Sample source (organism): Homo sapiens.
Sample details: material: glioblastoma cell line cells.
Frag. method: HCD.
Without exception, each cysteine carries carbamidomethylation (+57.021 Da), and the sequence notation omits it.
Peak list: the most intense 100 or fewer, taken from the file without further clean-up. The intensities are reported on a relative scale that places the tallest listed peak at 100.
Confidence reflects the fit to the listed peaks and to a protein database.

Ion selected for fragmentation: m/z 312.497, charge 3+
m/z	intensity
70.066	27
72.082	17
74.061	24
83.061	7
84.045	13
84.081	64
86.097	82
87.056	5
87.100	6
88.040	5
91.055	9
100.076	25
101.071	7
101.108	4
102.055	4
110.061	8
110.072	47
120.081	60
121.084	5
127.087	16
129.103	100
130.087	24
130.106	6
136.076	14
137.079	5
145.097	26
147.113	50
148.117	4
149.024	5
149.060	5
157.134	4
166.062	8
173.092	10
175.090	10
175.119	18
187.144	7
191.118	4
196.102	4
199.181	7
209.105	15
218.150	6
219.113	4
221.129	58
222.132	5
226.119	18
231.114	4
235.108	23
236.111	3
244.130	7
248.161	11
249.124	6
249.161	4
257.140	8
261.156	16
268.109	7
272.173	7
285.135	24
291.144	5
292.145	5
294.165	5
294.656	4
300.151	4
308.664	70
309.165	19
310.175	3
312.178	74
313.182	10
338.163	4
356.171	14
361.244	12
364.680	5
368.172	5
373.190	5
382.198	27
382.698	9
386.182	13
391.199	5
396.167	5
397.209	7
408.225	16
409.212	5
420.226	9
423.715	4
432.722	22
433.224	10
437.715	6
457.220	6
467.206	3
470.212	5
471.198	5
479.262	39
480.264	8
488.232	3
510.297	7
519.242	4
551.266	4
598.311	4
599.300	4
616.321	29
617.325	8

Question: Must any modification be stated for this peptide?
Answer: Nope.

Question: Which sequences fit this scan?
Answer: ATFHAFNK [99%]

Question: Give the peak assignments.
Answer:
74.061  y1^2
84.081  imm. K-NH3
87.056  imm. N
101.108  imm. K
110.072  imm. H
120.081  imm. F
121.084  imm. F+i
129.103  y1-H2O
130.087  y1-NH3
130.106  y1-H2O+i
145.097  a2
147.113  y1
148.117  y1+i
173.092  b2
196.102  y3-NH3^2
244.130  y2-NH3
261.156  y2
300.151  y5-NH3^2
308.664  y5^2
309.165  y5^2+i
338.163  b6^2
356.171  int. FHA
382.198  y6^2
382.698  y6^2+i
386.182  b7-H2O^2
391.199  y3-NH3
408.225  y3
423.715  y7-H2O^2
432.722  y7^2
433.224  y7^2+i
457.220  b4
470.212  int. HAFN
479.262  y4
480.264  y4+i
599.300  y5-NH3
616.321  y5
617.325  y5+i

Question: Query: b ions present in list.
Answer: b2, b4 and b6.

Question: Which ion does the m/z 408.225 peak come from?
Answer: The peak at m/z 408.225 comes from y3, that is, the last 3 residues (FNK), charge 1+.

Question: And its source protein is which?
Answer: Ribosomal protein S6 kinase alpha-5 (RPS6KA5, O75582), residues 717 to 724.